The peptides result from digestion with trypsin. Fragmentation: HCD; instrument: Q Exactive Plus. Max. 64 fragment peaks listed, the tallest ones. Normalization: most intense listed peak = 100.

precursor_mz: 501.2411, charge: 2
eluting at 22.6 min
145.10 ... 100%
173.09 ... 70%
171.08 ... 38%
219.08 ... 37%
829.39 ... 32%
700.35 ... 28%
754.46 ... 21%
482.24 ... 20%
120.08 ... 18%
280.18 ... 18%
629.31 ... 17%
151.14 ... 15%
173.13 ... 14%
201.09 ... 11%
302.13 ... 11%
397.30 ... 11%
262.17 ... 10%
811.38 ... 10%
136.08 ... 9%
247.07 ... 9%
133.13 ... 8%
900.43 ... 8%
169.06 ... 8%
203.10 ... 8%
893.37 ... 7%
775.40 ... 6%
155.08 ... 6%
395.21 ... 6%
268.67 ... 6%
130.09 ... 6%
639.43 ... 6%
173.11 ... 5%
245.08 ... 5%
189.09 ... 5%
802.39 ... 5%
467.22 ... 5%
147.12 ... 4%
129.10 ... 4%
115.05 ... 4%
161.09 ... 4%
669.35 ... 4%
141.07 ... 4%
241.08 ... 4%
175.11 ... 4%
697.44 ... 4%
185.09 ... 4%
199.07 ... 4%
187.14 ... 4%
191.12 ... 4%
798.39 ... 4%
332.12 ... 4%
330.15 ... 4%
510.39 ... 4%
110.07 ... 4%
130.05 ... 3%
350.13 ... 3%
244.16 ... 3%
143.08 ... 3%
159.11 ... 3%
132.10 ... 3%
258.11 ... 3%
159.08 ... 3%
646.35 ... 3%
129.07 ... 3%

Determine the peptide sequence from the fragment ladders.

The precursor appears at m/z 501.2411 with charge 2+; its neutral mass is 1000.468 Da.

y ions, from the C-terminus, starting at water plus a proton (19.018):
y1 151.14: +132.12 = K(+4.03)
y2 280.18: +129.04 = E
y3 395.21: +115.03 = D
y4 482.24: +87.03 = S
y5 629.31: +147.07 = F
y6 700.35: +71.04 = A
y7 829.39: +129.04 = E
y8 900.43: +71.04 = A
MH+ exceeds the last y ion by 101.04, corresponding to T

Reading from the N-terminal end, the b series starts at a proton (1.007):
b2 173.09: +172.08 = a mass that would fit A + T
b3 302.13: +129.04 = E

TAEAFSDEK(+4) matches; calculated mass 1000.465 Da.

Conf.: 0.99
Peak assignments:
120.08 → imm F
133.13 → y1-H2O
145.10 → a2
151.14 → y1
155.08 → b2-H2O
173.09 → b2
201.09 → int. AE
245.08 → int. DE
262.17 → y2-H2O
280.18 → y2
302.13 → b3
350.13 → int. FSD
395.21 → y3
482.24 → y4
629.31 → y5
700.35 → y6
811.38 → y7-H2O
829.39 → y7
900.43 → y8